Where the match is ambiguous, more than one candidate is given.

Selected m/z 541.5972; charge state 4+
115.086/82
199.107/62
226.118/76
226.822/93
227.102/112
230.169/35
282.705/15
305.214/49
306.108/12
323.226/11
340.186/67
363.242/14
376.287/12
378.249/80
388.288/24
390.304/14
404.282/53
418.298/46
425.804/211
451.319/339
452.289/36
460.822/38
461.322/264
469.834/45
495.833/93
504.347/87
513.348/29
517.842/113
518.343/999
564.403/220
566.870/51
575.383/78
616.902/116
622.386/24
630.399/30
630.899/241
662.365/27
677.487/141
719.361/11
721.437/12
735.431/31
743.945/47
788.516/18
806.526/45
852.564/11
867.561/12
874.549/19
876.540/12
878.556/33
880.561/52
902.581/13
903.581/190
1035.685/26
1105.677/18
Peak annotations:
ion	m/z
internal PE-CO	199.107
internal PQ	226.118
internal PE	227.102
y(2)(2+)	282.705
intact tag	305.214
internal PEL	340.186
a(1)	390.304
b(1)	418.298
b(2)(2+)	425.804
y(1)	451.319
b(3)(2+)	461.322
internal K(+304.21)A	504.347
b(4)(2+)	518.343
y(2)	564.403
b(5)(2+)	566.870
b(6)-NH3(2+)	622.386
b(6)(2+)	630.899
y(3)	677.487
b(8)-NH3(2+)	735.431
b(8)(2+)	743.945
y(4)-H2O	788.516
y(4)	806.526
y(5)	903.581
b(4)	1035.685
Sequence: (+304.21)-LK(+304.21)ANPQPELLK(+304.21)
Chance of being right: 99%
Modified residues: a TMTpro tag on the N-terminus, a TMTpro tag on K2 and a TMTpro tag on K11 | Elemental formula: C81[13C]21H174N18[15N]6O25 | Precursor neutral mass: 2162.360 Da | Residues whose order the peaks leave open: none

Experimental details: Peptides were produced with trypsin as the protease. Which instrument? Orbitrap Fusion Lumos.